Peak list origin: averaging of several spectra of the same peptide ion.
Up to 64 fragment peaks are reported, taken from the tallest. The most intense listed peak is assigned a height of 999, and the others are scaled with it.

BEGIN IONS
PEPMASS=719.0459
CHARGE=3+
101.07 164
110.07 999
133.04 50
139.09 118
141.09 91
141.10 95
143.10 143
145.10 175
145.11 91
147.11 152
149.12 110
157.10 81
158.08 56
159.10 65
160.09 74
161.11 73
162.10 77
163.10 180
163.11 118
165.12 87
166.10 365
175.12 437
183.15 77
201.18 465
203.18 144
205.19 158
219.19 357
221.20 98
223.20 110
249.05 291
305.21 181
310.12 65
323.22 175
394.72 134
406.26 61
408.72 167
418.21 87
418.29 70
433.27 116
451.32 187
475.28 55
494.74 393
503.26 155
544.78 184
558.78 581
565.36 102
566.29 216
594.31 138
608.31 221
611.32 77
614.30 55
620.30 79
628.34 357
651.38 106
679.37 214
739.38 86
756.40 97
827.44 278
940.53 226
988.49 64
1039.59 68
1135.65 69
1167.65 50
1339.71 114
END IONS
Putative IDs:
* (+304.21)-TC(+57.02)IHGDQVLAQPLGADR [99%]
Modified residues: an iTRAQ 8-plex tag on the N-terminus and carbamidomethylation on C2
Elemental formula: C84[13C]7H151N28[15N]O29S
Share of listed intensity explained: 50%
Bonds covered: 12 of 16
Fragment ions: y1 +R at 175.12; y4 +GAD at 418.21; y6 +PL at 628.34; y7 +Q at 756.40; y8 +A at 827.44; y9 +L at 940.53; y10 +V at 1039.59; y11 +Q at 1167.65; y13 +GD at 1339.71; b1 +(+304.21)-T at 406.26; b2 +C(+57.02) at 566.29; b3 +I at 679.37; b4++ +H at 408.72; b6 +GD at 988.49; b6++ at 494.74; b7++ +Q at 558.78; b8++ +V at 608.31; y6-NH3 at 611.32; y7-NH3 at 739.38; a3 at 651.38; int(HGD) at 310.12; imm. Q at 101.07; imm. H at 110.07; imm. C(cam) at 133.04; whole tag at 305.21

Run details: The origin of the sample is Escherichia coli. The method of fragmentation was HCD.